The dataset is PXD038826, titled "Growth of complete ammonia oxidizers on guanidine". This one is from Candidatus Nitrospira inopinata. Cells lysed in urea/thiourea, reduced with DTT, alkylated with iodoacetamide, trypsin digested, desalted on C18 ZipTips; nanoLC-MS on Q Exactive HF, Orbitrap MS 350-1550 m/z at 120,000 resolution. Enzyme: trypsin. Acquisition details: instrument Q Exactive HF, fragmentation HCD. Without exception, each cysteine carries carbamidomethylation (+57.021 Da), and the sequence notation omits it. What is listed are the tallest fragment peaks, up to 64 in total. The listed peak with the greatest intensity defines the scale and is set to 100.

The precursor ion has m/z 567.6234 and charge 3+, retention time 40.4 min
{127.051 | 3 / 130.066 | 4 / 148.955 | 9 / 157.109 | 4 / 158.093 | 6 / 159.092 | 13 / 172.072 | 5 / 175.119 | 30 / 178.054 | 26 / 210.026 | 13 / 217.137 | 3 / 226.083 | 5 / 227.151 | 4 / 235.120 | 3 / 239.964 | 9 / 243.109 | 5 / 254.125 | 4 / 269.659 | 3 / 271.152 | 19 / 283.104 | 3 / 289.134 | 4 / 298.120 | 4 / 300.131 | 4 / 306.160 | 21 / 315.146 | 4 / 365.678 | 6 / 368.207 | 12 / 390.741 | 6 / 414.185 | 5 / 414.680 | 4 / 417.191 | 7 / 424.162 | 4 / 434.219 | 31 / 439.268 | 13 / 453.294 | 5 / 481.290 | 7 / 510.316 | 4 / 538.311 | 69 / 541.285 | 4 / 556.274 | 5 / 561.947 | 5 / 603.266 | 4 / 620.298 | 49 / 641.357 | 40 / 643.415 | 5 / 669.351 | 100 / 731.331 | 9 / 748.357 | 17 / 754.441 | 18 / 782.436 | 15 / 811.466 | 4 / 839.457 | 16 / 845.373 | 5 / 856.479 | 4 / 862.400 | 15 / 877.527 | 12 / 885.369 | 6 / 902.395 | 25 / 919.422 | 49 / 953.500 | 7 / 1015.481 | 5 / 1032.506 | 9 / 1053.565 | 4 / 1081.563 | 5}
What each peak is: {"y1 +R": 175.119, "y2 +M": 306.160, "y3 +Q": 434.219, "y4 +W": 620.298, "y5 +Q": 748.357, "y6 +N": 862.400, "y7 +G": 919.422, "y8 +L": 1032.506, "b2 +RN": 271.152, "b3 +P": 368.207, "b4 +L": 481.290, "b5 +G": 538.311, "b5^2": 269.659, "b6 +M": 669.351, "b7 +L": 782.436, "b8 +G": 839.457, "b9 +N": 953.500, "b10 +Q": 1081.563, "b10^2": 541.285, "y1-H2O": 157.109, "y1-NH3": 158.093, "y2-NH3": 289.134, "y3-NH3": 417.191, "y4-NH3": 603.266, "y5-NH3": 731.331, "y6-NH3": 845.373, "y7-NH3": 902.395, "y8-NH3": 1015.481, "b2-NH3": 254.125, "a4": 453.294, "a5": 510.316, "a6": 641.357, "a7": 754.441, "a8": 811.466, "a10": 1053.565, "parent-NH3^3": 561.947, "GN internal": 172.072, "NQ internal": 243.109, "GNQ internal": 300.131, "QW internal": 315.146, "imm W": 159.092}
Peptide: RNPLGMLGNQWQMR [almost certain]
Error: +5.0 ppm | Intensity explained: 81% | Cleavages seen: 12 of 13 | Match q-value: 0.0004 | From protein: Alpha/beta hydrolase (NITINOP_0059, A0A0S4KKT2)